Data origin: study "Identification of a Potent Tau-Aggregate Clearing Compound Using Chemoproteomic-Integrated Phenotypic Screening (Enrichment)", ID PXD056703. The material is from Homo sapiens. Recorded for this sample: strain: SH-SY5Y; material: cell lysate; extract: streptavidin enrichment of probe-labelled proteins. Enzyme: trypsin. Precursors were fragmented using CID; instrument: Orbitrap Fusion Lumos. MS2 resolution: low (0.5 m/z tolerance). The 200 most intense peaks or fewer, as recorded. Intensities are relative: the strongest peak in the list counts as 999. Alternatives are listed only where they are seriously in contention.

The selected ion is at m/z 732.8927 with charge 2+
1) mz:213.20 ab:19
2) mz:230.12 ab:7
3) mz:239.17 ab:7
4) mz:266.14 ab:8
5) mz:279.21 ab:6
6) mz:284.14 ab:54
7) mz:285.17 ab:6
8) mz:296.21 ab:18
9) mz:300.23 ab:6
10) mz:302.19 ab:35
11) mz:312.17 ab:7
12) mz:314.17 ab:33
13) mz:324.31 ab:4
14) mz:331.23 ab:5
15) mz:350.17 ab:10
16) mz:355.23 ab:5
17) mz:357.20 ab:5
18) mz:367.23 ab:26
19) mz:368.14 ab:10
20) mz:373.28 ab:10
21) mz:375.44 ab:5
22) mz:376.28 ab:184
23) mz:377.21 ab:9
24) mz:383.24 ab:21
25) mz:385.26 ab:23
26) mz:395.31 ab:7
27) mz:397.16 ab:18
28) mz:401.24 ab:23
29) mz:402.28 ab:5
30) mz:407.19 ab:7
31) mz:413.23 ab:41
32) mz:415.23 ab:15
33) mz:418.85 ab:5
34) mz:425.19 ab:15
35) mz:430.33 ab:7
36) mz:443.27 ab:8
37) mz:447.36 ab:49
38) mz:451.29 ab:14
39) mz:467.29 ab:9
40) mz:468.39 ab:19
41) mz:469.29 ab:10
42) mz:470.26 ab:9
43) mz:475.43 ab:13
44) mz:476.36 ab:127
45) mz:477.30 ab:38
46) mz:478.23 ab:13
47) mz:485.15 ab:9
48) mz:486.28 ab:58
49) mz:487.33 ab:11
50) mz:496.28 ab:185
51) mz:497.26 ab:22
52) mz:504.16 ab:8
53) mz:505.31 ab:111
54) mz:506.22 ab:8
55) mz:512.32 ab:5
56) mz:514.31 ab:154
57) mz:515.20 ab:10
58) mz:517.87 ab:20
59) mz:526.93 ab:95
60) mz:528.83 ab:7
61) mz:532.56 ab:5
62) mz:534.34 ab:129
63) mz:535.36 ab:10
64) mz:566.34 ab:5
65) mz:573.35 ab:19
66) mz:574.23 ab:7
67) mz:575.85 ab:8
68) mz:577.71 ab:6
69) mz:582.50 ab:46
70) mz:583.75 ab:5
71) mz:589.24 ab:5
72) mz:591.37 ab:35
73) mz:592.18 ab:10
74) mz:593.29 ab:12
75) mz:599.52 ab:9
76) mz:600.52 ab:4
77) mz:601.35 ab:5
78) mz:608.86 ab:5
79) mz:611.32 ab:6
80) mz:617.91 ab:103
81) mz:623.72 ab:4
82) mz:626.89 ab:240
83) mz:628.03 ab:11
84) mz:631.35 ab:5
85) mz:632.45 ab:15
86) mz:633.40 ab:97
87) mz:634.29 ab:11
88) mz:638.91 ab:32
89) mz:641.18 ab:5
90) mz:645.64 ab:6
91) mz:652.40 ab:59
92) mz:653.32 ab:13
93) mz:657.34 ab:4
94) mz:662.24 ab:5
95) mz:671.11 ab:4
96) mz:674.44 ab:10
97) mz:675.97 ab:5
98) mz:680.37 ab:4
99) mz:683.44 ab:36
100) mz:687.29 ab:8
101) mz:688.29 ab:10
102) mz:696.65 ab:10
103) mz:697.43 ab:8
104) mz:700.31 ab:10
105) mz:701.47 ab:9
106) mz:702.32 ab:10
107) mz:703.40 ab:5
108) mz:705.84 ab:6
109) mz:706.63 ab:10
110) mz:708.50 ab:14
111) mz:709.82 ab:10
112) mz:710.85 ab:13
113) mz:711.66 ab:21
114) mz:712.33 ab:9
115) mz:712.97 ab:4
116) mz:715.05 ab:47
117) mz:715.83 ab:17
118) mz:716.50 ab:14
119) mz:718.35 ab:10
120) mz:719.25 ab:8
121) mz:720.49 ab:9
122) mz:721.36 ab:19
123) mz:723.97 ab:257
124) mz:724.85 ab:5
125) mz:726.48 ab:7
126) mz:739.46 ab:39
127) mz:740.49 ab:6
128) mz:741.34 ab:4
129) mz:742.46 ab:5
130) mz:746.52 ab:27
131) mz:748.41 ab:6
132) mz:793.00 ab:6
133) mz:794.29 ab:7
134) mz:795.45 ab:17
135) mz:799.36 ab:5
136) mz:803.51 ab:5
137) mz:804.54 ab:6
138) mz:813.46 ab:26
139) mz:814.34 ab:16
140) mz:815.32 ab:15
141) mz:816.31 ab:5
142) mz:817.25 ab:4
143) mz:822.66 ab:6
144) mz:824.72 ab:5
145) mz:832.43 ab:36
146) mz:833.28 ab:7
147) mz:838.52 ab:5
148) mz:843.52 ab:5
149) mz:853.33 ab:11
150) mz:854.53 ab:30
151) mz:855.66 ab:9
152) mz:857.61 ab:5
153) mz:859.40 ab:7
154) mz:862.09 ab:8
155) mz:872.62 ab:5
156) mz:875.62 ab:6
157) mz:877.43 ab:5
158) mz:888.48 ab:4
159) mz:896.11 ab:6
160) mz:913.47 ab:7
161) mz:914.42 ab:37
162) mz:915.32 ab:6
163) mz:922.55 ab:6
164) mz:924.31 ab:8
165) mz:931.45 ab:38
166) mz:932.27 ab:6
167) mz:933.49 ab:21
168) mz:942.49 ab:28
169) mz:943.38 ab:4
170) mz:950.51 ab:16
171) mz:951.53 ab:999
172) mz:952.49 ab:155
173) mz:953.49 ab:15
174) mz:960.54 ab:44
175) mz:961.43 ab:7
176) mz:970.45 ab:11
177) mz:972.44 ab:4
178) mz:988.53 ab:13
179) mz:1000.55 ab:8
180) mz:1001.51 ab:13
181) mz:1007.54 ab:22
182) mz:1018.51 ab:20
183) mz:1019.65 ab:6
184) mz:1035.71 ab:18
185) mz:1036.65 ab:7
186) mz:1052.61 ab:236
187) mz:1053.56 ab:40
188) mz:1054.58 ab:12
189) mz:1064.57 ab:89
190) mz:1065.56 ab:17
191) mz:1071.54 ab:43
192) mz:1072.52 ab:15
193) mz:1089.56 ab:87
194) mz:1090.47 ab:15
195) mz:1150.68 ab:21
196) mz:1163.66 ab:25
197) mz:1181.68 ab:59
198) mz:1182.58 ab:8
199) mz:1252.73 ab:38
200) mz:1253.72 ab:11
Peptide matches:
- VLAETPDSFEK[TMT6plex] - confident, 99%
PTMs: a TMT 6/10/11-plex tag on K11 | Elemental formula: C63[13C]4H106N13[15N]O22 | Share of listed intensity explained: 65% | Organism: Homo sapiens
Identified fragments: b3 (284.14), y1 (376.28), y1 iso1 (377.21), a4 (385.26), b4 (413.23), y6^2+ (476.36), a5 (486.28), b5-18 (496.28), b5-18 iso1 (497.26), y2 (505.31), y2 iso1 (506.22), b5 (514.31), b5 iso1 (515.20), y7^2+ (526.93), y8^2+ (591.37), y9-18^2+ (617.91), y9^2+ (626.89), y3 (652.40), y3 iso1 (653.32), y10^2+ (683.44), parent-18^2+ (723.97), y4 (739.46), y4 iso1 (740.49), b8 (813.46), b8 iso1 (814.34), y5 (854.53), y5 iso1 (855.66), y6-18 (933.49), b9-18 (942.49), b9-18 iso1 (943.38), y6 (951.53), y6 iso1 (952.49), b9 (960.54), b9 iso1 (961.43), y7 (1052.61), y7 iso1 (1053.56), b10-18 (1071.54), b10-18 iso1 (1072.52), b10 (1089.56), b10 iso1 (1090.47), y8-18 (1163.66), y8 (1181.68), y8 iso1 (1182.58), y9 (1252.73), y9 iso1 (1253.72)